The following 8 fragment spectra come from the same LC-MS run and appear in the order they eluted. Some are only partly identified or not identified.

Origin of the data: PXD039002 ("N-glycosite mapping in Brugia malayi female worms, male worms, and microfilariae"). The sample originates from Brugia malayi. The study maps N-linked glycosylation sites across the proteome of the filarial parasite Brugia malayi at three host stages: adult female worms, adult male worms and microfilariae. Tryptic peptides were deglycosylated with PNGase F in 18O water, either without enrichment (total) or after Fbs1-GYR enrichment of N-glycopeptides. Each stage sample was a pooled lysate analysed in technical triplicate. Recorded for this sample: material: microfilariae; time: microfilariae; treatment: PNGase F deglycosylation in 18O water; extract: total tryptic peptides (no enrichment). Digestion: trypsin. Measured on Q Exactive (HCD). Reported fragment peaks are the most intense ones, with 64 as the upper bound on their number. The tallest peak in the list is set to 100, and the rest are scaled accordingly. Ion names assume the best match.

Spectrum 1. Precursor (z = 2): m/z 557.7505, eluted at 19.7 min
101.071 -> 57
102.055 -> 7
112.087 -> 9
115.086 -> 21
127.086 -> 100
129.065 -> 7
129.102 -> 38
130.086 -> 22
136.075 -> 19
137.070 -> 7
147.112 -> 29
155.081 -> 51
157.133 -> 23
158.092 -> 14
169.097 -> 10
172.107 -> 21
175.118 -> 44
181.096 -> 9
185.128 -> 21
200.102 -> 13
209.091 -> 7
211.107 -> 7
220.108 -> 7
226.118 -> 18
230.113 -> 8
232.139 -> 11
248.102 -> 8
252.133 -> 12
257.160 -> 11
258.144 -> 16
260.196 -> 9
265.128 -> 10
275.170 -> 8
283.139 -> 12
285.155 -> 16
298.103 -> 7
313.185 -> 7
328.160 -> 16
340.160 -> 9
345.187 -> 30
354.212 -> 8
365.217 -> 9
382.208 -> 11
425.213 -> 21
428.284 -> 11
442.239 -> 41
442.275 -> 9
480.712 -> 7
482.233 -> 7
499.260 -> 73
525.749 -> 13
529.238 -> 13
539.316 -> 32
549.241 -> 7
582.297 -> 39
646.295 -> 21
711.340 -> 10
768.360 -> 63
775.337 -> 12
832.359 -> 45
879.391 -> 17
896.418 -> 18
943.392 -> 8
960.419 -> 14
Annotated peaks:
m/z 101.071: Imm-Q
m/z 102.055: Imm-E
m/z 112.087: Imm-R-NH3
m/z 127.086: a(2)
m/z 137.070: b(2)-H2O
m/z 155.081: b(2)
m/z 158.092: y(1)-NH3
m/z 175.118: y(1)
m/z 211.107: PP[Oxidation] internal
m/z 226.118: PQ internal
m/z 232.139: y(2)
m/z 265.128: b(3)-H2O
m/z 283.139: b(3)
m/z 328.160: y(3)-NH3
m/z 340.160: b(4)
m/z 345.187: y(3)
m/z 425.213: y(4)-NH3
m/z 442.239: y(4)
m/z 480.712: y(9)^2
m/z 482.233: y(5)-NH3
m/z 499.260: y(5)
m/z 525.749: parent-CH4SO^2
m/z 529.238: y(10)^2
m/z 549.241: parent-NH3^2
m/z 582.297: y(6)-CH4SO
m/z 646.295: y(6)
m/z 711.340: y(7)-CH4SO
m/z 768.360: y(8)-CH4SO
m/z 775.337: y(7)
m/z 832.359: y(8)
m/z 896.418: y(9)-CH4SO
m/z 943.392: y(9)-NH3
m/z 960.419: y(9)
Putative peptide: GPQGEM[Oxidation]GPP[Oxidation]GR
Confidence: likely

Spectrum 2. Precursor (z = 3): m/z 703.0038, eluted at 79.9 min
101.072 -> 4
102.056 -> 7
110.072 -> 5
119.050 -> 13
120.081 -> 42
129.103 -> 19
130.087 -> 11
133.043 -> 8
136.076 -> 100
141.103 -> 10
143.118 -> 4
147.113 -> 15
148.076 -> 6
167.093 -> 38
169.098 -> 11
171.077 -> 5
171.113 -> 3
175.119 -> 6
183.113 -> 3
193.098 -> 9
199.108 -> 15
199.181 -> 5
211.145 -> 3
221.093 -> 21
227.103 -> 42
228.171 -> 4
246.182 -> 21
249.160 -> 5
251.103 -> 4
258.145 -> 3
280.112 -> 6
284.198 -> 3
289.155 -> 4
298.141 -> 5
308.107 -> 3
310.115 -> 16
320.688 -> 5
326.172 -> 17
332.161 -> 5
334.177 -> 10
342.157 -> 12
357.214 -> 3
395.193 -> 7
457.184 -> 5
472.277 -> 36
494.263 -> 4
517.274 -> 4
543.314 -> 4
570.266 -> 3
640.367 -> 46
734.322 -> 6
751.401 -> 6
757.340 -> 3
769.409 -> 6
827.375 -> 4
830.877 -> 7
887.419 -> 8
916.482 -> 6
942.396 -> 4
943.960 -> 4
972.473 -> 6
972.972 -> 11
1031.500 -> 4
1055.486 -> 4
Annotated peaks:
m/z 101.072: Imm-Q
m/z 102.056: Imm-E
m/z 110.072: Imm-H
m/z 120.081: Imm-F
m/z 129.103: y(1)-H2O
m/z 130.087: y(1)-NH3
m/z 133.043: Imm-C(cam)
m/z 136.076: Imm-Y
m/z 141.103: PA-CO internal
m/z 143.118: GL-CO internal
m/z 147.113: y(1)
m/z 169.098: PA internal
m/z 171.113: GL internal
m/z 193.098: a(2)
m/z 199.108: EP-CO internal
m/z 221.093: b(2)
m/z 227.103: EP internal
m/z 228.171: y(2)-H2O
m/z 246.182: y(2)
m/z 280.112: C[Carbamidomethyl]F-CO internal
m/z 284.198: GLL internal
m/z 298.141: EPA internal
m/z 308.107: C[Carbamidomethyl]F internal
m/z 310.115: H[Carbamidomethyl]D internal
m/z 320.688: y(6)^2
m/z 326.172: PEV internal
m/z 334.177: b(3)
m/z 342.157: FH[Carbamidomethyl] internal
m/z 357.214: y(3)-H2O
m/z 395.193: EPAP internal
m/z 457.184: FH[Carbamidomethyl]D internal
m/z 472.277: y(4)
m/z 494.263: PAPEV internal
m/z 543.314: y(5)
m/z 570.266: LFH[Carbamidomethyl]D internal
m/z 640.367: y(6)
m/z 734.322: b(11)^2
m/z 751.401: y(7)-H2O
m/z 757.340: y(12)^2
m/z 769.409: y(7)
m/z 830.877: y(13)^2
m/z 887.419: y(14)^2
m/z 916.482: y(8)
m/z 943.960: y(15)^2
m/z 972.473: y(16)^2
m/z 972.972: y(16)^2+i
m/z 1031.500: b(8)
Putative peptide: YGLLFH[Carbamidomethyl]DQC[Carbamidomethyl]FEPAPEVK
Confidence: likely
Also possible: YGLLFHD[Carbamidomethyl]QC[Carbamidomethyl]FEPAPEVK (long shot)
Same sequence; the site is what is uncertain.

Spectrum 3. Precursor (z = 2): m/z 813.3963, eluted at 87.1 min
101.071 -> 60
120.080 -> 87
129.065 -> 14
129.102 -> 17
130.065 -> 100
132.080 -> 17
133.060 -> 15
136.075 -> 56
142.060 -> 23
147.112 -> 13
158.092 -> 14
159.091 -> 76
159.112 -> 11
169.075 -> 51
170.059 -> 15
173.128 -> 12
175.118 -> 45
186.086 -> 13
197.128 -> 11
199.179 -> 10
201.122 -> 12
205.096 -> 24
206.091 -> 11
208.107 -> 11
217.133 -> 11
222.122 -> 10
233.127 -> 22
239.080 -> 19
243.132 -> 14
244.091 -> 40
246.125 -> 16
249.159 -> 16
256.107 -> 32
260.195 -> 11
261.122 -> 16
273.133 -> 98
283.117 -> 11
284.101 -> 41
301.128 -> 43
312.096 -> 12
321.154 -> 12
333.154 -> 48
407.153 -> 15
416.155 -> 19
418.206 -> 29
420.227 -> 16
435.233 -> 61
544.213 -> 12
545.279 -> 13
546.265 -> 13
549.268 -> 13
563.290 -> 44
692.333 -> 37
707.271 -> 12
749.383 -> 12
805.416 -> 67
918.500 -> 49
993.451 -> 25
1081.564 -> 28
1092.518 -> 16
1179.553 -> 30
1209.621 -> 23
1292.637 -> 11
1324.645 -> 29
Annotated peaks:
m/z 101.071: Imm-Q
m/z 136.075: Imm-Y
m/z 158.092: y(1)-NH3
m/z 159.091: Imm-W
m/z 175.118: y(1)
m/z 233.127: PY-CO internal
m/z 243.132: LE internal
m/z 244.091: DQ internal
m/z 261.122: PY internal
m/z 273.133: a(2)
m/z 283.117: b(2)-H2O
m/z 284.101: b(2)-NH3
m/z 301.128: b(2)
m/z 321.154: y(2)-NH3
m/z 407.153: DQY internal
m/z 416.155: b(3)
m/z 418.206: y(3)-NH3
m/z 435.233: y(3)
m/z 544.213: b(4)
m/z 545.279: y(4)-H2O
m/z 546.265: y(4)-NH3
m/z 563.290: y(4)
m/z 692.333: y(5)
m/z 707.271: b(5)
m/z 805.416: y(6)
m/z 918.500: y(7)
m/z 1081.564: y(8)
m/z 1209.621: y(9)
m/z 1324.645: y(10)
Putative peptide: NWDQYILEQPYR picked at isotope +1
Confidence: near certain

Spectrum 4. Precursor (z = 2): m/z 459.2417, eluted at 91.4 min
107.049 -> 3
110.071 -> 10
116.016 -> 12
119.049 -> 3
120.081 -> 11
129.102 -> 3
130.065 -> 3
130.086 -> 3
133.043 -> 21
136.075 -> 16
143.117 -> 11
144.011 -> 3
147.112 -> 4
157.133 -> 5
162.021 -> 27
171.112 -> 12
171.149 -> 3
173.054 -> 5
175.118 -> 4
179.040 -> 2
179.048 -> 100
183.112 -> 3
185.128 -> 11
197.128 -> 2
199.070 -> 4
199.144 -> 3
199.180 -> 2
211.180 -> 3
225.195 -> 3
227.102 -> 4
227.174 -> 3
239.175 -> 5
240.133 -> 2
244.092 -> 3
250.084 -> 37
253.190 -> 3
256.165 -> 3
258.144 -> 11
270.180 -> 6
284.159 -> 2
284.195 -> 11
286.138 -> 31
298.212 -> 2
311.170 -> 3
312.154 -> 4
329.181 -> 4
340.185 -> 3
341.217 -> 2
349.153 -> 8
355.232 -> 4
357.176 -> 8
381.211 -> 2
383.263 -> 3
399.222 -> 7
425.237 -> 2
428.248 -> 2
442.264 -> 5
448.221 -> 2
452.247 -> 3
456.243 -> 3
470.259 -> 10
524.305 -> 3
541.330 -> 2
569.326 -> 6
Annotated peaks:
m/z 133.043: Imm-C(cam)
m/z 143.117: GL-CO internal
m/z 157.133: LA-CO internal
m/z 171.112: GL internal
m/z 171.149: VV-CO internal
m/z 173.054: b(2)
m/z 179.048: y(1)
m/z 185.128: LA internal
m/z 199.144: VV internal
m/z 199.180: LL-CO internal
m/z 227.174: LL internal
m/z 250.084: y(2)
m/z 258.144: a(3)
m/z 270.180: AVV internal
m/z 284.195: GLL internal
m/z 286.138: b(3)
m/z 298.212: LLA internal
m/z 341.217: AVVA internal
m/z 349.153: y(3)
m/z 355.232: GLLA internal
m/z 381.211: b(4)-H2O
m/z 383.263: LAVV internal
m/z 399.222: b(4)
m/z 442.264: a(5)
m/z 448.221: y(4)
m/z 452.247: b(5)-H2O
m/z 470.259: b(5)
m/z 541.330: a(6)
m/z 569.326: b(6)
Putative peptide: DGLLAVVAC[Carbamidomethyl]
Confidence: near certain

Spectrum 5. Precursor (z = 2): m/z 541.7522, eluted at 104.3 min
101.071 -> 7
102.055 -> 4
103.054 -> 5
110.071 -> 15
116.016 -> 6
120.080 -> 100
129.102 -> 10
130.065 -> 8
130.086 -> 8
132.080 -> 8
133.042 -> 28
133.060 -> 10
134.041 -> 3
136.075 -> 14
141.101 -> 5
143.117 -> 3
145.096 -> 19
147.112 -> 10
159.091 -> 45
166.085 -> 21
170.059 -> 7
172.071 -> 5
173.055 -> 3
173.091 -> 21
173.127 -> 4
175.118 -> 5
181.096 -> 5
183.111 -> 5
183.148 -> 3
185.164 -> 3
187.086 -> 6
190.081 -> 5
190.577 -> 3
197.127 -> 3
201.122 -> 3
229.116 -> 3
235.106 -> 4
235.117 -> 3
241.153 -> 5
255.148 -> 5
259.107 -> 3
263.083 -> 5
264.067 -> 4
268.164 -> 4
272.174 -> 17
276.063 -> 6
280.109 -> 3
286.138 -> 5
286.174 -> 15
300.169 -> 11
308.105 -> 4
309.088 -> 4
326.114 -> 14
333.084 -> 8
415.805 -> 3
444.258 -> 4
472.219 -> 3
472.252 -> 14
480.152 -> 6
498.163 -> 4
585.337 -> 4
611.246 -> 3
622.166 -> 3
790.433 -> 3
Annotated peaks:
m/z 120.080: Imm-F
m/z 133.042: Imm-C(cam)
m/z 145.096: a(2)
m/z 159.091: Imm-W
m/z 166.085: y(1)
m/z 173.055: GD internal
m/z 173.091: b(2)
m/z 268.164: b(3)-H2O
m/z 272.174: IW-CO internal
m/z 276.063: DC[Carbamidomethyl] internal
m/z 286.138: IGD internal
m/z 286.174: b(3)
m/z 300.169: IW internal
m/z 308.105: y(2)-H2O
m/z 326.114: y(2)
m/z 333.084: GDC[Carbamidomethyl] internal
m/z 444.258: a(4)
m/z 472.219: WIGD internal
m/z 472.252: b(4)
m/z 480.152: y(4)-H2O
m/z 498.163: y(4)
m/z 585.337: b(5)
m/z 611.246: y(5)
Putative peptide: TAIWIGDC[Carbamidomethyl]F
Confidence: near certain

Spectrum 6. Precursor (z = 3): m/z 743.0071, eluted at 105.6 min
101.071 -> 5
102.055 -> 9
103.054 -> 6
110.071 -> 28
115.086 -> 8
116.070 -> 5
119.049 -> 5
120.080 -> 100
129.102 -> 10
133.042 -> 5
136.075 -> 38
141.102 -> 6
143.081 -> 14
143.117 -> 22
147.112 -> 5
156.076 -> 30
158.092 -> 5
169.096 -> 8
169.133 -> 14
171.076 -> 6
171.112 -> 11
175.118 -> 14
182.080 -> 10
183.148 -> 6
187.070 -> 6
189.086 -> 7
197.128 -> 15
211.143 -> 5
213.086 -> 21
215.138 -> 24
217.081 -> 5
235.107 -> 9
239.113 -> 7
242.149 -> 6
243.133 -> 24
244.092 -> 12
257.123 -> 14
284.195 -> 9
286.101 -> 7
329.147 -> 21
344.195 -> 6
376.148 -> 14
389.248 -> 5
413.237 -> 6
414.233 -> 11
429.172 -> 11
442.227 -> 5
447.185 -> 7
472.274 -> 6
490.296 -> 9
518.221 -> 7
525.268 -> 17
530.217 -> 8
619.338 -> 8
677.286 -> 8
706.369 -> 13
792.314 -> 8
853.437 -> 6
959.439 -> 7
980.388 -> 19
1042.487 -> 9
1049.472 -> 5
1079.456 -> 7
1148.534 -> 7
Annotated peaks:
m/z 101.071: Imm-Q
m/z 102.055: Imm-E
m/z 110.071: Imm-H
m/z 120.080: Imm-F
m/z 136.075: Imm-Y
m/z 143.117: a(2)
m/z 156.076: y(1)
m/z 171.076: ST-H2O internal
m/z 171.112: b(2)
m/z 189.086: ST internal
m/z 215.138: LE-CO internal
m/z 217.081: TD internal
m/z 239.113: y(2)-H2O
m/z 243.133: LE internal
m/z 244.092: DQ internal
m/z 257.123: y(2)
m/z 284.195: b(3)
m/z 413.237: b(4)
m/z 414.233: QVVS internal
m/z 429.172: y(4)
m/z 442.227: DQVV internal
m/z 447.185: y(8)^2
m/z 530.217: y(5)
m/z 677.286: y(6)
m/z 792.314: y(7)
m/z 980.388: y(9)
m/z 1049.472: b(9)
m/z 1079.456: y(10)
m/z 1148.534: b(10)
Putative peptide: GILEYTEDQVVSTDFTGDTH
Confidence: near certain

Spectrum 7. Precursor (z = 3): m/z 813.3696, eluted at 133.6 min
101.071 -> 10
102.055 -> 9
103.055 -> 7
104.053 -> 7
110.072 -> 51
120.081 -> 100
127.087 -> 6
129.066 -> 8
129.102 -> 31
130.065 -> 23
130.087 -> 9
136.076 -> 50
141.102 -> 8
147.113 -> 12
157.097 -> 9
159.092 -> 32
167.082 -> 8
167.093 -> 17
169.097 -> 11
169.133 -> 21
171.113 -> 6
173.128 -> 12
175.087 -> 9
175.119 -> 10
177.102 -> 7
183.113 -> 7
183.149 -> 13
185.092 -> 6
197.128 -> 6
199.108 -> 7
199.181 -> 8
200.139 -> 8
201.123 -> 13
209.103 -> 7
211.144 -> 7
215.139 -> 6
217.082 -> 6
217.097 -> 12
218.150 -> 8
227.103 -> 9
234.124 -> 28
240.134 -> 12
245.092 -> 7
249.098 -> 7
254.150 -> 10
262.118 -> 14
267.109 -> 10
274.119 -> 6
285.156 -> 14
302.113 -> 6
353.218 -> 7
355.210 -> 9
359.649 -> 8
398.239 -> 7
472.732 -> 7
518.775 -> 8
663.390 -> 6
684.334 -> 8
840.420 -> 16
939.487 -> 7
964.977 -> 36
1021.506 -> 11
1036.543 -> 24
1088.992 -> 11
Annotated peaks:
m/z 102.055: Imm-E
m/z 110.072: Imm-H
m/z 120.081: Imm-F
m/z 129.102: y(1)-H2O
m/z 130.087: y(1)-NH3
m/z 136.076: Imm-Y
m/z 147.113: y(1)
m/z 157.097: VG internal
m/z 159.092: Imm-W
m/z 169.133: PV-CO internal
m/z 171.113: VA internal
m/z 197.128: PV internal
m/z 200.139: y(2)-H2O
m/z 201.123: y(2)-NH3
m/z 209.103: HA internal
m/z 218.150: y(2)
m/z 234.124: a(2)
m/z 245.092: b(2)-NH3
m/z 249.098: EH-H2O internal
m/z 254.150: PVG internal
m/z 262.118: b(2)
m/z 267.109: EH internal
m/z 274.119: DW-CO internal
m/z 302.113: DW internal
m/z 353.218: PVGV internal
m/z 355.210: y(3)
m/z 518.775: y(10)^2
m/z 684.334: y(6)
m/z 840.420: y(8)
m/z 939.487: y(9)
m/z 1036.543: y(10)
m/z 1088.992: y(19)^2
Putative peptide: NFDGFDLDWEYPVGVAEEHAK
Confidence: very likely

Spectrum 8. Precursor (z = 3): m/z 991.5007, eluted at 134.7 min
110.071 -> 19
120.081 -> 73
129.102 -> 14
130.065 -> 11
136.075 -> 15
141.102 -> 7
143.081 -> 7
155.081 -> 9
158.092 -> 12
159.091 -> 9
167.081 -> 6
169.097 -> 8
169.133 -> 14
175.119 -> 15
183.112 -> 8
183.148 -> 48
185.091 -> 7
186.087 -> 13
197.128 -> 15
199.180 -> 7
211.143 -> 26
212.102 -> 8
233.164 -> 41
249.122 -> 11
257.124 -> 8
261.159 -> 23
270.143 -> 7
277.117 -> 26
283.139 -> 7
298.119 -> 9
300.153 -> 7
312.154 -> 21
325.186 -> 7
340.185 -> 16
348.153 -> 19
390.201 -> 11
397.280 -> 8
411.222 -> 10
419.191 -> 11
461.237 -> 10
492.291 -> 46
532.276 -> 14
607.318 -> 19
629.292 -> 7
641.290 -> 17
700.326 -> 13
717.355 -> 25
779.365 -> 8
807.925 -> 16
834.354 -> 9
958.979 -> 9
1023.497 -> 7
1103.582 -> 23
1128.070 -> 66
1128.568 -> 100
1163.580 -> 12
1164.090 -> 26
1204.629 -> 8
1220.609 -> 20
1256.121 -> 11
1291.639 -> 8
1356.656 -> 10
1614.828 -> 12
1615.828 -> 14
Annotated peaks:
m/z 120.081: Imm-F
m/z 141.102: AP-CO internal
m/z 143.081: AA internal
m/z 158.092: y(1)-NH3
m/z 159.091: Imm-W
m/z 169.097: AP internal
m/z 169.133: PV-CO internal
m/z 175.119: y(1)
m/z 183.148: PI-CO internal
m/z 186.087: AN internal
m/z 197.128: PV internal
m/z 211.143: PI internal
m/z 233.164: a(2)
m/z 249.122: FE-CO internal
m/z 257.124: AAN internal
m/z 261.159: b(2)
m/z 277.117: FE internal
m/z 283.139: NAP internal
m/z 312.154: DPV internal
m/z 340.185: PIE internal
m/z 348.153: FEA internal
m/z 390.201: b(3)
m/z 411.222: APIE internal
m/z 419.191: FEAA internal
m/z 461.237: b(4)
m/z 492.291: y(4)
m/z 532.276: b(5)
m/z 607.318: y(5)
m/z 629.292: b(6)-NH3
m/z 641.290: PIEWD internal
m/z 700.326: b(7)-NH3
m/z 717.355: b(7)
m/z 779.365: y(7)
m/z 807.925: y(15)^2
m/z 1103.582: y(10)
m/z 1128.070: y(20)^2
m/z 1128.568: y(20)^2+i
m/z 1163.580: y(21)^2
m/z 1164.090: y(21)^2+i
m/z 1204.629: y(11)
m/z 1220.609: y(22)^2
m/z 1256.121: y(23)^2
m/z 1291.639: y(24)^2
Putative peptide: IFEAANAPIEWDPVDVTPVKGDDGIFR picked at isotope +1
Confidence: near certain